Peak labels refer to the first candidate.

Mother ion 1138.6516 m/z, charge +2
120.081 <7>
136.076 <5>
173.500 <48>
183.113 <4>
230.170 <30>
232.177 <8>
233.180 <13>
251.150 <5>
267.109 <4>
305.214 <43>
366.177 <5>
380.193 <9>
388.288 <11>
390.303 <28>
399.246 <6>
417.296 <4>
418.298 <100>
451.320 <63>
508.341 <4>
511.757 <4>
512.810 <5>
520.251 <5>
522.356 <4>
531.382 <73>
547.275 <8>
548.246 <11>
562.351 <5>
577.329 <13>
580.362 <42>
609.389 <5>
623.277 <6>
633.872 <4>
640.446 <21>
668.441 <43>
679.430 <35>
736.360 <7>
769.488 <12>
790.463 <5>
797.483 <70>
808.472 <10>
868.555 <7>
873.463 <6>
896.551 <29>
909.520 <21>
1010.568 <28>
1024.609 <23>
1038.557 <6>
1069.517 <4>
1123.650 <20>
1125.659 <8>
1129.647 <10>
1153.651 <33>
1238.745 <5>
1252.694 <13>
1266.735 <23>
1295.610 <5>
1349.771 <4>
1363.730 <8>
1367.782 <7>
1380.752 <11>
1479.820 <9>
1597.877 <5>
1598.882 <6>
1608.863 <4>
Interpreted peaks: 251.150 LH internal, 267.109 HE internal, 305.214 whole tag, 366.177 HEV internal, 380.193 LHE internal, 390.303 a1, 418.298 b1, 451.320 y1, 531.382 b2, 562.351 y2-H2O, 577.329 b7^2+, 580.362 y2, 633.872 b8^2+, 640.446 a3, 668.441 b3, 679.430 y3, 769.488 a4, 790.463 y4-H2O, 797.483 b4, 808.472 y4, 868.555 a5, 873.463 y12^2+, 896.551 b5, 909.520 y5, 1010.568 y6, 1024.609 b6, 1123.650 y7, 1125.659 a7, 1129.647 p-H2O^2+, 1153.651 b7, 1238.745 a8, 1252.694 y8, 1266.735 b8, 1349.771 b9-H2O, 1363.730 y9-NH3, 1367.782 b9, 1380.752 y9, 1479.820 y10, 1597.877 b11, 1598.882 b11 M+1, 1608.863 y11
Candidates, best first: {"(tmtpro)-LLHEVQELTTEVEK(tmtpro)": "high, 99%"}
Calculated monoisotopic mass: 2275.2921 Da | Error: -1.5 ppm | Bond coverage: 13 of 13 | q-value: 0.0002 | Observed mass: 2275.289 Da

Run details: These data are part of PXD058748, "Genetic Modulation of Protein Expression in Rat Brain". The sample comes from Rattus norvegicus. Conditions of this sample: material: whole brain. Enzymatic digestion was performed using trypsin. These are HCD spectra acquired on Orbitrap Fusion.